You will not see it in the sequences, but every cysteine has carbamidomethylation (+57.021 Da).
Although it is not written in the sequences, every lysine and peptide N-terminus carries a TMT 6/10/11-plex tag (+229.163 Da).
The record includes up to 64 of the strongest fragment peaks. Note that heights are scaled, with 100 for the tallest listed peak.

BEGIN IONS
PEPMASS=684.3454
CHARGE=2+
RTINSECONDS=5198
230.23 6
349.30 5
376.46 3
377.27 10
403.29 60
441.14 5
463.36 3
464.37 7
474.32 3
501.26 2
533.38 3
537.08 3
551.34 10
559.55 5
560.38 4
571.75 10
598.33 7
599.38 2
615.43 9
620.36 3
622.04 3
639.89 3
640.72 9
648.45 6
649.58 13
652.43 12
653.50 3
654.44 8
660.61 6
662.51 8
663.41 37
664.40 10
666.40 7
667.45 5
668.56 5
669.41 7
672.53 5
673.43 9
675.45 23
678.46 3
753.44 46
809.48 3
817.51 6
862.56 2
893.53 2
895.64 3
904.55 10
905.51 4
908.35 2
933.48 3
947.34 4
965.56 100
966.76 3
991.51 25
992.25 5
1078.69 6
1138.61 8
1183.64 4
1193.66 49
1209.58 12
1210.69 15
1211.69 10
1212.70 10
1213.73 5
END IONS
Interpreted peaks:
* 403.29 = y(3)
* 615.43 = y(5)
* 817.51 = y(7)
* 904.55 = y(8)
* 991.51 = y(9)
* 377.27 = b(1)
* 464.37 = b(2)
* 551.34 = b(3)
* 753.44 = b(5)
* 965.56 = b(7)
* 1078.69 = b(8)
* 1193.66 = b(9)
* 501.26 = y(4)-NH3
* 598.33 = y(5)-NH3
* 669.41 = y(6)-NH3
* 533.38 = b(3)-H2O
* 349.30 = a(1)
* 654.44 = a(4)
* 675.45 = parent-H2O++
* 599.38 = y(5)-NH3 13C
* 905.51 = y(8) 13C
* 966.76 = b(7) 13C
Shortlist: {"FSSMAPDLDR": "secure, 99%"}
Molecular formula: C56[13C]4H95N14[15N]O19S
Theoretical neutral mass: 1366.6754 Da
Error: +0.6 ppm
Bond coverage: 7 of 9
Species: Homo sapiens
Neutral mass: 1366.676 Da
Order not fixed by the main ion series: M4-A5, P6-D7

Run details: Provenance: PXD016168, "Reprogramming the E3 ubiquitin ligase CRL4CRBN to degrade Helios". Sample organism: Homo sapiens. Recorded for this sample: run type: fraction series; strain: Jurkat; material: cells; health: T-cell acute lymphoblastic leukemia cell line; time: 4 hours; tmt channels: vehicle (DMSO) x3, ALV1 1 µM, ALV2 1 µM; fraction: 18. Protein cleavage by trypsin. Tandem mass spectra were obtained on Orbitrap Fusion Lumos by means of CID fragmentation. The fragment scans are low resolution (about ±0.5 m/z).